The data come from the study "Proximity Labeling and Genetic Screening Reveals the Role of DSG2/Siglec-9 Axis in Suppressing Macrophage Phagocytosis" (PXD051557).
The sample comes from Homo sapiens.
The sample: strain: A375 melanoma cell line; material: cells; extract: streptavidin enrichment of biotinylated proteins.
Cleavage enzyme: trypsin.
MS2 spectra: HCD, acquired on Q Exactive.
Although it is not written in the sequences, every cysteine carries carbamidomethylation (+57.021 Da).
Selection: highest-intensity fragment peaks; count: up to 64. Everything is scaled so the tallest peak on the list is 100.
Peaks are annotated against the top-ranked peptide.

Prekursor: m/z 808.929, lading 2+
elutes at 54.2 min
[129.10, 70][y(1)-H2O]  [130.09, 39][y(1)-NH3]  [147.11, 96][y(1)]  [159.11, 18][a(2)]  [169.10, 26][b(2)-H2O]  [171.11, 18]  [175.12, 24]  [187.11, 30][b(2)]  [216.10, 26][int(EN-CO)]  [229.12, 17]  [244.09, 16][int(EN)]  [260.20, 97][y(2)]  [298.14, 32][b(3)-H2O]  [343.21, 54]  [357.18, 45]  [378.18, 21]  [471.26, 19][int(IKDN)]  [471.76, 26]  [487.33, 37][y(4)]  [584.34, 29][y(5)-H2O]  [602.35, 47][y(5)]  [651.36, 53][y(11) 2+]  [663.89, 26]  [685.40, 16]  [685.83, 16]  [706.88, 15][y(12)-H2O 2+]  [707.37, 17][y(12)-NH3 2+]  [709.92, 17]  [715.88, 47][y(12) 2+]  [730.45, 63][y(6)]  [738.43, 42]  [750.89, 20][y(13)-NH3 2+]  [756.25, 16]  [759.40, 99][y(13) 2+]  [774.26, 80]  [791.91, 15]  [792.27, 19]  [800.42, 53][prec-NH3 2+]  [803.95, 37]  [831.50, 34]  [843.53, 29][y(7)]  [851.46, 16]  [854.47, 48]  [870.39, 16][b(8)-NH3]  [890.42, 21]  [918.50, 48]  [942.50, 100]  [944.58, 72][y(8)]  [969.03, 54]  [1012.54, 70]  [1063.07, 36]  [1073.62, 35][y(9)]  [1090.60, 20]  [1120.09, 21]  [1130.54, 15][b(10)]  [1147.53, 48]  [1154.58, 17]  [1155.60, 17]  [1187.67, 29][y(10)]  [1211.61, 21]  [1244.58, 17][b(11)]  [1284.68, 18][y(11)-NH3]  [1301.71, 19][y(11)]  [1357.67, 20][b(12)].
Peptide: VSENNETIKDNILK
Est. probability: 99%
Modified residues: none
Chemical formula: C68H117N19O26
Intensity explained: 53%
Bonds covered: 13 of 13
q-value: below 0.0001
Protein match: NK-tumor recognition protein (NKTR, P30414)
Organism: Homo sapiens
Neutral mass: 1615.843 Da